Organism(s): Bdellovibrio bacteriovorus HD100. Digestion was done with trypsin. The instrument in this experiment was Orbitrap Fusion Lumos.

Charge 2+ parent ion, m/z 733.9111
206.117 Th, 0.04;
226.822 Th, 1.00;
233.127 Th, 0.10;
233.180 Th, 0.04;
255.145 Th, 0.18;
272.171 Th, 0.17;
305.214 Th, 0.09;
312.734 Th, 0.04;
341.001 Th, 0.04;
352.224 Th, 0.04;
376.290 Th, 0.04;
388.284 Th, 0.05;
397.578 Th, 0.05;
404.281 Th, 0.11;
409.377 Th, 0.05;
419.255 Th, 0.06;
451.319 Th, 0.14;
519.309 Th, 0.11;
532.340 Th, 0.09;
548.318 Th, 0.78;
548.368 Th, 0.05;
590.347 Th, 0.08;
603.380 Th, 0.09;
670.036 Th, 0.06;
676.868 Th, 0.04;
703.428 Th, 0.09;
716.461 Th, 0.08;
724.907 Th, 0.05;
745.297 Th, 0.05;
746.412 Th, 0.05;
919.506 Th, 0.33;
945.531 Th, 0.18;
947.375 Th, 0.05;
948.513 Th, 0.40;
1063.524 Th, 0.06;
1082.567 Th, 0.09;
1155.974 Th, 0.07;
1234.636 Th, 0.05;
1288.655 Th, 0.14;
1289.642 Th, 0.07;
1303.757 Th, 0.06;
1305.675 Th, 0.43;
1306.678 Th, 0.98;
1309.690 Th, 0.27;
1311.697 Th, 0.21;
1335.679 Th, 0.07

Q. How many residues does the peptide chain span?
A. Residues: 10.

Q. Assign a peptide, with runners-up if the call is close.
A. (tmtpro)-VDAITDYLPR (confidence 99%)

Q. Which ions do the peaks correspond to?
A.
* 272.17 = y2 +PR
* 548.32 = y4 +YL
* 948.51 = y8
* 404.28 = b1 +(tmtpro)-V
* 519.31 = b2 +D
* 590.35 = b3 +A
* 703.43 = b4 +I
* 919.51 = b6 +TD
* 1082.57 = b7 +Y
* 255.15 = y2-NH3
* 376.29 = a1
* 724.91 = precursor-H2O(2+)
* 305.21 = intact tag

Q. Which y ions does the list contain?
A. y2, y4 and y8.

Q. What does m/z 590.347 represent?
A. m/z 590.347 is assigned as b3, that is, the first 3 residues (VDA), charge 1+.

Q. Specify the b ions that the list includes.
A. b1, b2, b3, b4, b6 and b7.